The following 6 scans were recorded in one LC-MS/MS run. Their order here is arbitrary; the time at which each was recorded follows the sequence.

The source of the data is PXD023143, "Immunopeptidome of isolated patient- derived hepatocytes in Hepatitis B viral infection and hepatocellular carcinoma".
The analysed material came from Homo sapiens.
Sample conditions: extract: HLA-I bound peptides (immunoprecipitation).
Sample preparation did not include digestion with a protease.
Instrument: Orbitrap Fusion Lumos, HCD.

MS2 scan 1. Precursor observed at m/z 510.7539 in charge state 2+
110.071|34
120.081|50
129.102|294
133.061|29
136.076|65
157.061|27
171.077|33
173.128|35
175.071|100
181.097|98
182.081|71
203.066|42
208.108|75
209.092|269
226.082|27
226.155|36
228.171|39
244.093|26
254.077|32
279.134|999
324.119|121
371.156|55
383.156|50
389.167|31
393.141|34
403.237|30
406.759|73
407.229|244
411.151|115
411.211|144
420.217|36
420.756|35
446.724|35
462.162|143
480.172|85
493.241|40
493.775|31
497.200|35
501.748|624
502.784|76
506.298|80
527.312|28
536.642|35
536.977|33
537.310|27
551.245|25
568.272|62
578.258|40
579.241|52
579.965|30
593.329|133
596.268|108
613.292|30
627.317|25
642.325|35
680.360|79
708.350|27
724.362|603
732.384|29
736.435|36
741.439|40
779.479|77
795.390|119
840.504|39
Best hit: QPDSSVKPY 0.99
Ion assignments:
Imm-Y	136.076
internal SS-H2O	157.061
internal SS	175.071
y1	182.081
internal DS	203.066
b2-H2O	208.108
b2-NH3	209.092
internal KP	226.155
internal VK	228.171
y2	279.134
b3-NH3	324.119
internal DSSV	389.167
y3	407.229
b4-NH3	411.151
b8-H2O²⁺	411.211
b8²⁺	420.217
y8²⁺	446.724
b5-H2O	497.200
precursor-H2O²⁺	501.748
y4	506.298
y5	593.329
b6-H2O	596.268
y6	680.360
b7-H2O	724.362
y7	795.390
Retention time: 36.4 min

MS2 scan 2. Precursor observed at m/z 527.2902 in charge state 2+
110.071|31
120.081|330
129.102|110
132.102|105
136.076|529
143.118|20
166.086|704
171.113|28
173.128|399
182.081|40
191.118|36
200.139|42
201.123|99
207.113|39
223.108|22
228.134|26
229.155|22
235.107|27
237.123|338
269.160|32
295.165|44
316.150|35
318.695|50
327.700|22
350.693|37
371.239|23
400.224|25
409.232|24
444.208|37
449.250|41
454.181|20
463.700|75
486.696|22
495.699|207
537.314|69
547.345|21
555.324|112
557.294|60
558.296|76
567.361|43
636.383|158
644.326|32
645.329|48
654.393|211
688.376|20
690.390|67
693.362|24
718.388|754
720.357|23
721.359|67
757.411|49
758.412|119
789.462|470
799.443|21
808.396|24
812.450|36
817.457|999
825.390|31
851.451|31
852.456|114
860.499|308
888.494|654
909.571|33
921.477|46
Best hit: RITPSYVAF 0.85 or RPITVSYAF 0.10
Different peptides fit this precursor.
Ion assignments (top candidate):
Imm-F	120.081
Imm-Y	136.076
internal VA-CO	143.118
y1	166.086
internal VA	171.113
y2	237.123
b5-H2O²⁺	269.160
b6-H2O²⁺	350.693
b3	371.239
b7-H2O²⁺	400.224
b7²⁺	409.232
b5-H2O	537.314
b5	555.324
a6	690.390
b6	718.388
a7	789.462
b7-H2O	799.443
b7	817.457
a8	860.499
b8	888.494
Retention time: 68.5 min

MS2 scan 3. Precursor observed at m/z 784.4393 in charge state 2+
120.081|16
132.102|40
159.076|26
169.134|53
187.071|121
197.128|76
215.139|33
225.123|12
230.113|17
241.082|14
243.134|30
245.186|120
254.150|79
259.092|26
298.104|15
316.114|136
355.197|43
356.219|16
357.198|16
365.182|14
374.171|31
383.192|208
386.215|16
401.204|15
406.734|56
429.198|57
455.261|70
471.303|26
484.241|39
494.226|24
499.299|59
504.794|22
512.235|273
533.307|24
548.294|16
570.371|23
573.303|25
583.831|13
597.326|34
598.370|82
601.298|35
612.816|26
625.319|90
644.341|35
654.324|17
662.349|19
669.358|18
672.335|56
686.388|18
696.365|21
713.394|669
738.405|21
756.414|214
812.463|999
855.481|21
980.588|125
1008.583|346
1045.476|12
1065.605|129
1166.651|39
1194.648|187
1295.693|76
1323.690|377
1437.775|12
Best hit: RTGAIVDVPVGEELL 0.99
Ion assignments:
y1	132.102
internal TG	159.076
internal VP-CO	169.134
internal GE	187.071
internal VP	197.128
internal EL-CO	215.139
internal EL-H2O	225.123
internal TGA	230.113
internal EE-H2O	241.082
internal EL	243.134
y2	245.186
internal PVG	254.150
internal EE	259.092
internal GEE-H2O	298.104
internal GEE	316.114
y3-H2O	356.219
b7²⁺	357.198
internal PVGE	383.192
b4	386.215
b8²⁺	406.734
internal GEEL	429.198
b9²⁺	455.261
a5	471.303
b5	499.299
b10²⁺	504.794
internal PVGEE	512.235
b11²⁺	533.307
a6	570.371
b6	598.370
internal PVGEEL	625.319
b13²⁺	662.349
b7-NH3	696.365
b7	713.394
y7-H2O	738.405
y7	756.414
b8	812.463
y8	855.481
a10	980.588
b10	1008.583
b11	1065.605
a12	1166.651
b12	1194.648
a13	1295.693
b13	1323.690
Retention time: 84.1 min

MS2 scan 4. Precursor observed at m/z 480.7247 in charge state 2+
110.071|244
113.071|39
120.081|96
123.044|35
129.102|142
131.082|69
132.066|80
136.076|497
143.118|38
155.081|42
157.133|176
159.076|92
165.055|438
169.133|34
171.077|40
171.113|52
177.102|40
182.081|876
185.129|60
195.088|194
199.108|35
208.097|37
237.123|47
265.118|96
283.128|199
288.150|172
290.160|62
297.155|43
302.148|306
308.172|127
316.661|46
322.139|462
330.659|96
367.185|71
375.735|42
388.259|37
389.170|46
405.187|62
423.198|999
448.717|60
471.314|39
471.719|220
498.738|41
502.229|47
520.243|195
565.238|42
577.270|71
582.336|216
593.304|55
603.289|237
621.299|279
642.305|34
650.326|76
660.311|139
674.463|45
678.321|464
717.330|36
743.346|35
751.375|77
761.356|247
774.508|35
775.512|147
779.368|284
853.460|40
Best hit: HGIDPTGTY 0.99
Ion assignments:
Imm-H	110.071
internal TG-CO	131.082
Imm-Y	136.076
internal GI-CO	143.118
internal TG	159.076
internal GI	171.113
y1	182.081
b2	195.088
internal PT	199.108
y2-H2O	265.118
y2	283.128
b3-H2O	290.160
b6-H2O²⁺	302.148
b3	308.172
y3-H2O	322.139
b7-H2O²⁺	330.659
b4-H2O	405.187
b4	423.198
precursor-H2O²⁺	471.719
a6	593.304
b6-H2O	603.289
b6	621.299
a7	650.326
b7-H2O	660.311
b7	678.321
a8	751.375
b8-H2O	761.356
b8	779.368
Retention time: 45.3 min

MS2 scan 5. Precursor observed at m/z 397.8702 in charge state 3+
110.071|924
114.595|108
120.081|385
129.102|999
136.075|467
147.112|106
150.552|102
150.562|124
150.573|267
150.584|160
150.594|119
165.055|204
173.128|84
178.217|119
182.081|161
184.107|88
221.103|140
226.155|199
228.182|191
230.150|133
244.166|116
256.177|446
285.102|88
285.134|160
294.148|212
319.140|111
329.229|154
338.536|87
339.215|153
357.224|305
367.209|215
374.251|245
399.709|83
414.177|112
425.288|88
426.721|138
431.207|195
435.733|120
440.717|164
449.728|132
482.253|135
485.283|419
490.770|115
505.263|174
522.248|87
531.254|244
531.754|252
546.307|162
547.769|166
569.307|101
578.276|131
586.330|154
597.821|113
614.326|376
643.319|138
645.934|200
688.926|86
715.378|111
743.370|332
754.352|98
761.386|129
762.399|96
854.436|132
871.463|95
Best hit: RVTQEFHM[Oxidation]K 0.99
Ion assignments:
Imm-H	110.071
b2-NH3²⁺	120.081
y1-H2O	129.102
y1	147.112
a2	228.182
y2-CH4SO	230.150
b2	256.177
y2	294.148
a3	329.229
b3-H2O	339.215
b3	357.224
y3-CH4SO	367.209
y3-NH3	414.177
y3	431.207
b7²⁺	449.728
b4	485.283
y4	578.276
a5	586.330
b5	614.326
y5-CH4SO	643.319
Retention time: 22.2 min

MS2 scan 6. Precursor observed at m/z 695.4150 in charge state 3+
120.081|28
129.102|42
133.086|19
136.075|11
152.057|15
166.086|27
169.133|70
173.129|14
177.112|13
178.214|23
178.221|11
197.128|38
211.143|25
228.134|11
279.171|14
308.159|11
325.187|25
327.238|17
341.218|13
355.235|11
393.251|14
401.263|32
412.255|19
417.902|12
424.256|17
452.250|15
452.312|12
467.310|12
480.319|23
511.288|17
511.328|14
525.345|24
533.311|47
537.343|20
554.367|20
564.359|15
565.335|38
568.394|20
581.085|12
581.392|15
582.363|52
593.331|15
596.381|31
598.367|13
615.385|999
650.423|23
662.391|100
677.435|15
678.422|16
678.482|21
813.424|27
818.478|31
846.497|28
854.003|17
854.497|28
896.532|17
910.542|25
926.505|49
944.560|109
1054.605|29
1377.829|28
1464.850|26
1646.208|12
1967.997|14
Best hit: VPPVQVSPLIKLGRYSALF 0.99
Ion assignments:
Imm-F	120.081
Imm-Y	136.075
y1	166.086
a2	169.133
b2	197.128
y2	279.171
b4	393.251
y18³⁺	662.391
y7	813.424
y15²⁺	846.497
y8	926.505
y17²⁺	944.560
y9	1054.605
y12	1377.829
y13	1464.850
Retention time: 92.7 min